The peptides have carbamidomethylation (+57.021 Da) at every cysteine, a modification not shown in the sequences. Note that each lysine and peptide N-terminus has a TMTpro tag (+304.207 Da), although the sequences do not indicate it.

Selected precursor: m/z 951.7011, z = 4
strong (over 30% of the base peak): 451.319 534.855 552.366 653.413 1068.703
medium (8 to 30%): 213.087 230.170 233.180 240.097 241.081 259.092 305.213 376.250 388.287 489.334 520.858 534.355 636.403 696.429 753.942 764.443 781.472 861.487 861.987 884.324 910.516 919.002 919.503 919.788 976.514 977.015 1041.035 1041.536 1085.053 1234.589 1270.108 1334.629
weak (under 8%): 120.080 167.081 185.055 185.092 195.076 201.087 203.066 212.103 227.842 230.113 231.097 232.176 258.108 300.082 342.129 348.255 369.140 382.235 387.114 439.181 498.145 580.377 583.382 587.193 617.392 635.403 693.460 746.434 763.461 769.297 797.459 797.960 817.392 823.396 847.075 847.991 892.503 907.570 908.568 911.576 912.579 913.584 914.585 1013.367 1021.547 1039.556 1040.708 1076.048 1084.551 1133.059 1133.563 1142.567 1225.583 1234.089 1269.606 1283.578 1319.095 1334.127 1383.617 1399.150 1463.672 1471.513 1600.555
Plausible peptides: {"ALFKPPEDSQDDESDS(ph)DAEEEQTTK": "60%", "ALFKPPEDSQDDES(ph)DSDAEEEQTTK": "35%"}
The fragments leave the site open.
Source protein: THO complex subunit 5 (THOC5, Q13769) | Protein positions: 299-323 | Protein's organism: Homo sapiens | Precursor neutral mass: 3802.775 Da
Identified fragments for the first candidate: 120.080: imm(F); 185.055: internal DS-H2O; 201.087: internal AE; 203.066: internal DS; 212.103: internal QT-H2O; 230.113: internal QT; 231.097: internal EE-CO; 240.097: internal EQ-H2O; 241.081: internal EE-H2O; 258.108: internal EQ; 259.092: internal EE; 305.213: cleaved tag; 342.129: internal PED; 348.255: a1; 376.250: b1; 382.235: y4-H2O 2+; 439.181: internal PPED; 451.319: y1; 489.334: b2; 534.355: y2-H2O; 534.855: b4 2+; 552.366: y2; 580.377: internal FK; 583.382: b5 2+; 635.403: y3-H2O; 636.403: b3; 653.413: y3; 693.460: internal LFK; 696.429: b7 2+; 753.942: b8 2+; 763.461: y4-H2O; 764.443: y4-NH3; 781.472: y4; 797.459: b9 2+; 797.960: b9 2+ iso1; 861.487: b10 2+; 861.987: b10 2+ iso1; 892.503: y5-H2O; 910.516: y5; 919.002: b11 2+; 919.503: b11 2+ iso1; 976.514: b12 2+; 977.015: b12 2+ iso1; 1021.547: y6-H2O; 1039.556: y6; 1040.708: a4; 1041.035: b13 2+; 1041.536: b13 2+ iso1; 1068.703: b4; 1076.048: b14-NH3 2+; 1084.551: b14 2+; 1085.053: b14 2+ iso1; 1133.059: b15-H2O 2+; 1133.563: b15-H2O 2+ iso1; 1234.089: b17-H3PO4 2+; 1269.606: b18-H3PO4 2+; 1270.108: b18-H3PO4 2+ iso1; 1334.127: b19-H3PO4 2+; 1334.629: b19-H3PO4 2+ iso1

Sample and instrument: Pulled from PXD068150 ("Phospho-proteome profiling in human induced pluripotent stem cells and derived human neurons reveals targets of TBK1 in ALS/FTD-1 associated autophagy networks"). Source species: Homo sapiens. Experimental condition: method: TMTpro 18-plex, Orbitrap HCD MS2. Proteolysis was carried out with trypsin. The experiment used HCD for fragmentation.